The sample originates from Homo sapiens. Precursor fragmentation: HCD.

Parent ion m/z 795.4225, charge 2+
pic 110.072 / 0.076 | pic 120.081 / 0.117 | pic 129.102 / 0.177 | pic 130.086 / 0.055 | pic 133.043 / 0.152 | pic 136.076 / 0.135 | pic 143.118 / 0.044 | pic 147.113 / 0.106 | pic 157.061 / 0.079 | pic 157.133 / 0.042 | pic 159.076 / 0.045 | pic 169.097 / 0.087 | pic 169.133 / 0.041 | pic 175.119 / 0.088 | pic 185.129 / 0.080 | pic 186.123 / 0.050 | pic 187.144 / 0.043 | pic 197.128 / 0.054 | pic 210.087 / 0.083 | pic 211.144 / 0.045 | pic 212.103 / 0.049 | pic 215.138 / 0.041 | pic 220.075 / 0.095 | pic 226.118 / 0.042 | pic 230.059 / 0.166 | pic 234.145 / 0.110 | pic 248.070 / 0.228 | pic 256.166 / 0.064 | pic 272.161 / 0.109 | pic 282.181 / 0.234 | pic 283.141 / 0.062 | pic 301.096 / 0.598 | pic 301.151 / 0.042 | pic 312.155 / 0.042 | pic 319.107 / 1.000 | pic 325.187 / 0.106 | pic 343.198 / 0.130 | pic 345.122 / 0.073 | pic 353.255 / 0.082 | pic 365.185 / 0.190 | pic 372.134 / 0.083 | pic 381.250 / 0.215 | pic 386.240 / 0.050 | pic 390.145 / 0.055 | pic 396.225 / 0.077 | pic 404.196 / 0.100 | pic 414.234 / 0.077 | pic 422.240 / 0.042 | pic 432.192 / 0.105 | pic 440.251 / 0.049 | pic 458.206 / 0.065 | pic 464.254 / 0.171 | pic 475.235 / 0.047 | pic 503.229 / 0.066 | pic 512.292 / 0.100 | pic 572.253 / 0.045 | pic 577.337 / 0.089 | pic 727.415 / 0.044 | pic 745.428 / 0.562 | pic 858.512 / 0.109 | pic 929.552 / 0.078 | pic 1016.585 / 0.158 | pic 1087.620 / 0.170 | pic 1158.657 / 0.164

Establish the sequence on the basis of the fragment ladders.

Precursor m/z = 795.4225, charge = 2+, neutral mass = 1588.830 Da.

Series: y; read from: C-terminus; start: water plus a proton (19.018):
y1 147.113: +128.095 = K
y2 234.145: +87.032 = S
y3 365.185: +131.040 = M
y4 464.254: +99.069 = V
y5 577.337: +113.083 = L/I
y7 745.428: +168.091 = a gap that could be A + P
y8 858.512: +113.084 = L/I
y9 929.552: +71.040 = A
y10 1016.585: +87.033 = S
y11 1087.620: +71.035 = A
y12 1158.657: +71.037 = A
Difference between MH+ and the last y ion: 431.18 = an unread stretch

b-ion series, N-terminus onward, starting at 1.007 (a proton):
b2 248.070: +247.063 = a gap that could be C(+57.02) + S
b3 319.107: +71.037 = A
b4 432.192: +113.085 = L/I
b5 503.229: +71.037 = A

These steps get as far as <gap 247.063>ALAASAL<gap 168.091>LVMSK, leaving the gaps open. I and L are not distinguished.

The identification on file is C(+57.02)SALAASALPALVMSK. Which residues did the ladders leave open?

Gap 247.063 -> C(+57.02)S (247.063)
Gap 168.091 -> PA (168.090)
Whole peptide: calculated 1588.832 Da, measured 1588.830.

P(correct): 99%
Assignments:
y1: 147.113
y2: 234.145
y3: 365.185
y4: 464.254
y5: 577.337
y7: 745.428
y8: 858.512
y9: 929.552
y10: 1016.585
y11: 1087.620
y12: 1158.657
b2: 248.070
b3: 319.107
b4: 432.192
b5: 503.229
y1-H2O: 129.102
y1-NH3: 130.086
y7-H2O: 727.415
b2-H2O: 230.059
b3-H2O: 301.096
a1: 133.043
a2: 220.075
a4: 404.196
a5: 475.235
int(AL-CO): 157.133
int(SA): 159.076
int(PA): 169.097
int(AL): 185.129
int(LP): 211.144
int(ALA): 256.166
int(SAL): 272.161
int(ALP): 282.181
int(AASA): 301.151
int(SALA): 343.198
int(PALV): 381.250
int(PALVM): 512.292